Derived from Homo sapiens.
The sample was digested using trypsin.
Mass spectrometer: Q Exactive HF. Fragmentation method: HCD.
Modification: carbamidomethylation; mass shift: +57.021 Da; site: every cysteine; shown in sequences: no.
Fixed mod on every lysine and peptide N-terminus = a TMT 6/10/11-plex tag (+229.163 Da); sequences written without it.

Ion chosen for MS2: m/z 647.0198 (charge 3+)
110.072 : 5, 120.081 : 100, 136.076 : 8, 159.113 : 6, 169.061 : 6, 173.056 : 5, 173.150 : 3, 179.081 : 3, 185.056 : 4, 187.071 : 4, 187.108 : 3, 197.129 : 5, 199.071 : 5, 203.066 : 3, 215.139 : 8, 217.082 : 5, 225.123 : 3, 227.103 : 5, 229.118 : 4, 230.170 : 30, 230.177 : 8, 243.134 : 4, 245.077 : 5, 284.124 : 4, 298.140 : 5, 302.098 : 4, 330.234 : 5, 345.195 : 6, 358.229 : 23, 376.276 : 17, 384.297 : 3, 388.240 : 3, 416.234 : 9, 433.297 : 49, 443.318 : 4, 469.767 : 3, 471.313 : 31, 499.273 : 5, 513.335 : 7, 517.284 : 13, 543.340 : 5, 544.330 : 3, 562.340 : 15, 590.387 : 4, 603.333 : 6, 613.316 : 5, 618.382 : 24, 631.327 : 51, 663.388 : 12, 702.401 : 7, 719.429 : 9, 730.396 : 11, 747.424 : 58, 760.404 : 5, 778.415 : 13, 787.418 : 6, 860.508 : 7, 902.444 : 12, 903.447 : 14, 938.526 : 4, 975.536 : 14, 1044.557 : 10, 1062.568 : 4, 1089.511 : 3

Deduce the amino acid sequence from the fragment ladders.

The precursor sits at m/z 647.0198 with charge 3+, so the neutral mass is 1938.038 Da.

y series, C-terminal residue first, counted from water plus a proton (19.018):
y1 376.276: +357.258 = K(+229.16)
y2 433.297: +57.021 = G
y3 562.340: +129.043 = E
y4 663.388: +101.048 = T
y5 778.415: +115.027 = D
Intact peptide (MH+) less the final y ion: 1160.63 = an unread stretch

b ions, from the N-terminus, starting at a proton (1.007):
b1 358.229: +357.222 = Q with the terminal +229.16
b2 471.313: +113.084 = L/I
b3 618.382: +147.069 = F
b4 747.424: +129.042 = E
b5 860.508: +113.084 = L/I
b6 975.536: +115.028 = D
b7 1062.568: +87.032 = S

Given the precursor mass, the b ion at 1062.568 and the y ion at 778.415 break bonds that are 99.07 apart: V

The matched sequence, QLFEIDSVDTEGK, has a theoretical mass of 1938.035 Da. The masses do not tell L from I, so that choice is not read from the ladders.

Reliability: 0.99
Fragment matches: [(120.08, "imm. F"), (747.42, "b(4)"), (433.30, "y(2)"), (471.31, "b(2)"), (230.17, "tag ion"), (618.38, "b(3)"), (358.23, "b(1)"), (376.28, "y(1)"), (562.34, "y(3)"), (975.54, "b(6)"), (778.42, "y(5)"), (663.39, "y(4)"), (730.40, "b(4)-NH3"), (1044.56, "b(7)-H2O"), (719.43, "a(4)"), (215.14, "EI-CO internal"), (860.51, "b(5)"), (169.06, "EG-H2O internal"), (159.11, "SV-CO internal"), (760.40, "y(5)-H2O"), (330.23, "a(1)"), (199.07, "DT-H2O internal"), (217.08, "DT internal"), (590.39, "a(3)"), (187.07, "EG internal"), (229.12, "ID internal"), (243.13, "EI internal"), (1062.57, "b(7)"), (443.32, "a(2)"), (185.06, "DS-H2O internal"), (187.11, "SV internal"), (225.12, "EI-H2O internal"), (544.33, "y(3)-H2O"), (203.07, "DS internal")]